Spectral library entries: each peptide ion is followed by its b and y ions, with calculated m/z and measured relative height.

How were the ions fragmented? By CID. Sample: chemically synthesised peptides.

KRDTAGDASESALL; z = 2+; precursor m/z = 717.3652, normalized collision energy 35
245.186/2 y2
285.203/2 b2
400.230/4 b3
451.720/1 b9++
501.278/2 b4
516.241/3 b10++
559.757/8 b11++
572.315/8 b5
595.276/52 b12++
619.330/2 y6
629.337/11 b6
651.818/100 b13++
690.367/4 y7
744.363/26 b7
815.401/11 b8
902.433/5 b9
1031.475/10 b10
1034.500/3 y11
1118.507/2 b11
1189.544/7 b12
1305.628/3 y13

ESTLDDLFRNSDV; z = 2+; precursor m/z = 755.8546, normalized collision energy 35
233.113/2 y2
320.145/1 y3
431.214/2 b4
434.188/5 y4
483.238/5 y8++
540.751/5 y9++
546.241/4 b5
590.289/41 y5
596.286/3 b10++
597.293/6 y10++
639.802/37 b11++
647.817/19 y11++
661.268/7 b6
691.333/3 y12++
697.315/100 b12++
737.358/31 y6
774.352/4 b7
850.442/8 y7
921.420/6 b8
965.469/11 y8
1077.521/11 b9
1080.496/14 y9
1191.564/5 b10
1193.580/4 y10
1278.596/5 b11
1294.627/4 y11
1393.623/1 b12

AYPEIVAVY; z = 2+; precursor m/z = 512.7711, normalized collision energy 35
182.081/27 y1
235.108/3 b2
281.150/3 y2
332.160/2 b3
352.187/48 y3
451.255/17 y4
461.203/2 b4
564.339/2 y5
574.287/19 b5
673.356/100 b6
693.382/3 y6
744.393/6 b7
790.435/6 y7
843.461/45 b8

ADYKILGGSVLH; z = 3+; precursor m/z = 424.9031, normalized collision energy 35
156.077/7 y1
187.071/9 b2
228.134/2 y4++
256.645/2 y5++
269.161/4 y2
285.156/2 y6++
296.160/2 b5++
341.698/3 y7++
350.135/3 b3
352.703/7 b6++
368.229/9 y3
381.213/7 b7++
398.240/4 y8++
409.724/7 b8++
453.240/2 b9++
455.261/4 y4
462.287/20 y9++
478.230/2 b4
502.774/2 b10++
512.283/9 y5
543.819/100 y10++
559.316/5 b11++
569.304/17 y6
591.314/6 b5
601.332/11 y11++
682.388/1 y7
704.398/4 b6
761.419/2 b7
795.472/1 y8

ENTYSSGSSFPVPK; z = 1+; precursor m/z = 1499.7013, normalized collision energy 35
440.287/59 y4
508.204/7 b4
587.355/68 y5
674.387/25 y6
761.419/25 y7
818.441/49 y8
826.321/13 b8
905.473/71 y9
913.353/13 b9
992.505/98 y10
1060.422/22 b10
1155.568/56 y11
1256.543/95 b12
1353.596/20 b13
1370.659/100 y13

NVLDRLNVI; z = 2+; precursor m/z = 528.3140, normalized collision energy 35
214.119/24 b2
231.170/7 y2
327.203/8 b3
345.213/1 y3
356.211/2 b6++
413.233/10 b7++
421.758/5 y7++
442.230/9 b4
458.297/5 y4
462.767/100 b8++
471.293/11 y8++
598.331/3 b5
711.415/7 b6
729.425/7 y6
825.458/11 b7
842.509/36 y7
924.526/9 b8

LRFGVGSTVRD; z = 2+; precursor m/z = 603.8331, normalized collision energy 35
270.192/10 b2
290.146/2 y2
389.214/3 y3
395.706/2 y8++
417.261/2 b3
459.264/2 b9++
469.241/4 y9++
474.282/3 b4
490.262/7 y4
537.314/100 b10++
547.291/62 y10++
573.351/12 b5
577.294/8 y5
630.372/4 b6
634.315/18 y6
717.404/4 b7
733.384/5 y7
790.405/16 y8
818.452/10 b8
917.520/14 b9
937.474/40 y9

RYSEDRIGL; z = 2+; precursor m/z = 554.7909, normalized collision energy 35
189.123/7 y2
302.207/3 y3
320.172/4 b2
326.140/3 b5++
395.209/9 y7++
404.191/44 b6++
407.204/6 b3
458.309/100 y4
460.733/12 b7++
476.740/3 y8++
489.244/49 b8++
536.246/65 b4
573.336/53 y5
651.273/90 b5
702.378/4 y6
789.410/19 y7
952.473/31 y8

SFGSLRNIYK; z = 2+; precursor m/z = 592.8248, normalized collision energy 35
235.108/8 b2
292.129/9 b3
310.176/31 y2
324.677/2 b6++
379.161/1 b4
381.698/1 b7++
423.260/3 y3
438.240/9 b8++
447.264/6 y7++
475.775/48 y8++
519.772/4 b9++
537.303/6 y4
549.309/16 y9++
648.346/7 b6
693.404/12 y5
762.389/11 b7
806.488/10 y6
875.473/100 b8
893.520/7 y7
950.542/47 y8
1038.537/96 b9

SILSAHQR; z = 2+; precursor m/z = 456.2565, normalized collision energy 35
175.119/3 y1
201.123/24 b2
256.140/3 y4++
299.656/10 y5++
303.178/9 y2
305.171/1 b6++
314.207/9 b3
356.198/100 y6++
401.239/4 b4
412.741/5 y7++
440.236/24 y3
511.274/17 y4
598.306/60 y5
609.336/6 b6
711.390/48 y6
737.394/4 b7

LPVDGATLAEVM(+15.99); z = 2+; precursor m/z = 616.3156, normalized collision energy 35
265.122/39 y2
310.213/5 b3
394.164/24 y3
425.239/3 b4
465.201/40 y4
482.261/3 b5
553.298/20 b6
578.285/11 y5
654.346/10 b7
679.333/22 y6
750.370/3 y7
767.430/38 b8
807.392/2 y8
838.467/47 b9
922.419/8 y9
967.509/66 b10
1066.578/100 b11